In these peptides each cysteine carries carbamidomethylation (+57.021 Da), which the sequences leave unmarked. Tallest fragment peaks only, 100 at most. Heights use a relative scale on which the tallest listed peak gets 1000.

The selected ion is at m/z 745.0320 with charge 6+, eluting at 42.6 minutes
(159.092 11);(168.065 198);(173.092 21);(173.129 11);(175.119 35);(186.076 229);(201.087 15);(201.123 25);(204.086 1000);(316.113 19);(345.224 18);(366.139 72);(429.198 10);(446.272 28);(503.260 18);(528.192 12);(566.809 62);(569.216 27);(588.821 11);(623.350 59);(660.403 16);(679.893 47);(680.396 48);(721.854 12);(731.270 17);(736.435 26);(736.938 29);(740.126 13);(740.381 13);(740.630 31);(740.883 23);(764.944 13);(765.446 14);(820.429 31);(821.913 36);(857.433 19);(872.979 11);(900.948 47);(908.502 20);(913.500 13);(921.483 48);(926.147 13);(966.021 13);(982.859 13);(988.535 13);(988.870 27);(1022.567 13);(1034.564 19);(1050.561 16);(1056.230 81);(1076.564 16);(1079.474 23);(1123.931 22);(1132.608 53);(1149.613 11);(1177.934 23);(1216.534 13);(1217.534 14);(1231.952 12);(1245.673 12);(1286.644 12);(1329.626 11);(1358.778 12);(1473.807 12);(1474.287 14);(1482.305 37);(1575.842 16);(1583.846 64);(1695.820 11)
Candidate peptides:
1. LSLHRPALEDLLLGSEAN(HexNAc5Hex3)LTCTLTGLR (highly likely, 90%)
Theoretical neutral mass: 4464.1463 Da | Cleavages seen: 15 of 26 | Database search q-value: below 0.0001
Peak labels:
ox HexNAc-2H2O 168.065
internal-EA-CO 173.092
a2 173.129
y1 175.119
ox HexNAc-H2O 186.076
internal-EA 201.087
b2 201.123
ox HexNAc 204.086
y3 345.224
ox HexHexNAc 366.139
internal-ALED 429.198
y4 446.272
ox Hex2HexNAc 528.192
b10^2+ 566.809
b11^2+ 623.350
y6 660.403
b12^2+ 679.893
b12^2+ M+1 680.396
b13^2+ 736.435
b13^2+ M+1 736.938
b14^2+ 764.944
b14^2+ M+1 765.446
y7 820.429
b16^2+ 872.979
b17^2+ 908.502
y8 921.483
Y0^3+ 988.535
Y0^3+ M+1 988.870
y9 1034.564
Y1^3+ 1056.230
Y2^3+ 1123.931
b10 1132.608
Y3^3+ 1177.934
Y4^3+ 1231.952
b12 1358.778
Y0^2+ 1482.305
Y1^2+ 1583.846

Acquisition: The sample: material: plasma. The proteins were cleaved with trypsin. How were the ions fragmented? By HCD.